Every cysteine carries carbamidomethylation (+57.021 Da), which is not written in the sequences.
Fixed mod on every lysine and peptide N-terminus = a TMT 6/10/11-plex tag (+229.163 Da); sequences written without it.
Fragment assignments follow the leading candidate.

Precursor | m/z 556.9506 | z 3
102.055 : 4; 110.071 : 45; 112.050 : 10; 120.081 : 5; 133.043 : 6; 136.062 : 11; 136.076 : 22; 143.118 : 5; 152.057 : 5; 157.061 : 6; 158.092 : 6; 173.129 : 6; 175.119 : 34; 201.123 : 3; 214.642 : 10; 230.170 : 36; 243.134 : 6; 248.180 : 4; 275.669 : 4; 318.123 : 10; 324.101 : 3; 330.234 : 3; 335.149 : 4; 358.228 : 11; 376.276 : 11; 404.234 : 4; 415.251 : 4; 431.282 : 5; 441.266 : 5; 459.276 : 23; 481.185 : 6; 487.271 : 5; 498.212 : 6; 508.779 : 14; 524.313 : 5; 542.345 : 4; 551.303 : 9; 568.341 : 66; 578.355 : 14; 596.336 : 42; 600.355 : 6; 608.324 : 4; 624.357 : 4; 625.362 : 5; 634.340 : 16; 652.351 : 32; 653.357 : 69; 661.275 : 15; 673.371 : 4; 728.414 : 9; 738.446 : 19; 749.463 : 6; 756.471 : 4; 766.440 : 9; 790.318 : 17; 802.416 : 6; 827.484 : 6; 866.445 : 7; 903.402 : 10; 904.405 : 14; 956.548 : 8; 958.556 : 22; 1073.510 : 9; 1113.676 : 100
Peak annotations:
175.119	y1 +R
335.149	y2 +C
498.212	y3 +Y
661.275	y4 +Y
790.318	y5 +E
903.402	y6 +L
1073.510	y8 +GI
358.228	b1 +Q
459.276	b2 +T
596.336	b3 +H
653.357	b4 +G
766.440	b5 +I
158.092	y1-NH3
318.123	y2-NH3
481.185	y3-NH3
441.266	b2-H2O
330.234	a1
431.282	a2
568.341	a3
625.362	a4
738.446	a5
243.134	int LE
324.101	int YC
102.055	imm. E
110.071	imm. H
133.043	imm. C(cam)
136.076	imm. Y
230.170	whole tag
ID: QTHGILEYYCR (99%)
PTMs: only the fixed ones; Formula: C71[13C]4H114N19[15N]O21S; Calculated mass: 1667.8293 Da; Mass error: +0.4 ppm; Matched intensity: 56%; Backbone bonds with an ion: 10 of 10; Protein match: Probable ATP-dependent RNA helicase DDX41 (DDX41, Q9UJV9); Neutral mass: 1667.830 Da; Order taken from the database: none

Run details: Derived from Homo sapiens. The sample: material: esophageal biopsy; multiplexed: Barrett's esophagus, paired adjacent normal and non-Barrett's control biopsies. Proteolysis: trypsin. Spectrometer: Q Exactive HF-X. Note that fragments of known charge are reported as if singly charged.